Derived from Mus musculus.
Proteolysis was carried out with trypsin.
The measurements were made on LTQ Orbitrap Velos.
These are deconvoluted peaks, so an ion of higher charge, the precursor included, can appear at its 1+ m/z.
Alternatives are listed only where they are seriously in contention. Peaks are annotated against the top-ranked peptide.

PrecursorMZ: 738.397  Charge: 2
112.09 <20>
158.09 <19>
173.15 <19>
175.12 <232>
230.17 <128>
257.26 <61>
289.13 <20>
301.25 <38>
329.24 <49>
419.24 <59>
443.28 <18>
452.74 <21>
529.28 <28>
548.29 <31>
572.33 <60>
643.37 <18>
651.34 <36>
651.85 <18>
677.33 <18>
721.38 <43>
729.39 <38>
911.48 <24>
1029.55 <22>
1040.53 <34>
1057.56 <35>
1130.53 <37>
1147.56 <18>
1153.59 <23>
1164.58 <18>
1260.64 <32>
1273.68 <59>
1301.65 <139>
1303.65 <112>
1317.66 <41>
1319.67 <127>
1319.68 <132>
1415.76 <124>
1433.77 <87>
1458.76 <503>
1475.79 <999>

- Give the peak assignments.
  175.12 (y1), 419.24 (y3), 548.29 (y4), 677.33 (y5), 452.74 (y7^2), 1147.56 (y9), 329.24 (b1), 443.28 (b2), 572.33 (b3), 643.37 (b4), 1057.56 (b7), 529.28 (b7^2), 1301.65 (b9), 651.34 (b9^2), 158.09 (y1-NH3), 289.13 (y2-NH3), 1130.53 (y9-NH3), 911.48 (b6-NH3), 1040.53 (b7-NH3), 1153.59 (b8-NH3), 301.25 (a1), 1029.55 (a7), 1273.68 (a9), 729.39 (p-H2O^2), 1475.79 (p), 112.09 (imm. R-NH3), 230.17 (whole tag)

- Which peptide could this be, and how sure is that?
  - (tmt)-VNEAREELMR	near certain

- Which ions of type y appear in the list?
  y1, y3, y4, y5, y7 and y9.

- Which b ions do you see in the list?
  b1, b2, b3, b4, b7 and b9.